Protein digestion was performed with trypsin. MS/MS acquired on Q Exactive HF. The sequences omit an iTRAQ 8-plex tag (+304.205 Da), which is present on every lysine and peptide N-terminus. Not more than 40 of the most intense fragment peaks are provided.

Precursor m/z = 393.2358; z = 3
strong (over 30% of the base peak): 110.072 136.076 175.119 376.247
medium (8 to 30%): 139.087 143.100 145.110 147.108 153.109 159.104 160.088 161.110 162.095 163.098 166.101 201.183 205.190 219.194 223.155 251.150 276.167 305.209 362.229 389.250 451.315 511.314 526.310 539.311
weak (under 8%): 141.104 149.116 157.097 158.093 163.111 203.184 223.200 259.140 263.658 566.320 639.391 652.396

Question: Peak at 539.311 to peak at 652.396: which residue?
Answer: The residue mass of leucine or isoleucine (L/I) is 113.084, which matches the gap of 113.085.

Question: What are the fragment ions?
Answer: 175.119 is y1 +R | 276.167 is y2 +T | 389.250 is y3 +I | 526.310 is y4 +H | 263.658 is y4^2 | 639.391 is y5 +L | 376.247 is b1 +A | 539.311 is b2 +Y | 652.396 is b3 +L | 158.093 is y1-NH3 | 259.140 is y2-NH3 | 511.314 is a2 | 223.155 is int LH-CO | 251.150 is int LH | 110.072 is immonium H | 136.076 is immonium Y | 305.209 is cleaved tag

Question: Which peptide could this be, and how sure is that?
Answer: AYLHITR (0.99)

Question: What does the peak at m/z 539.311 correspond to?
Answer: For m/z 539.311, the assignment is b2: the first 2 residues (AY), charge 1+.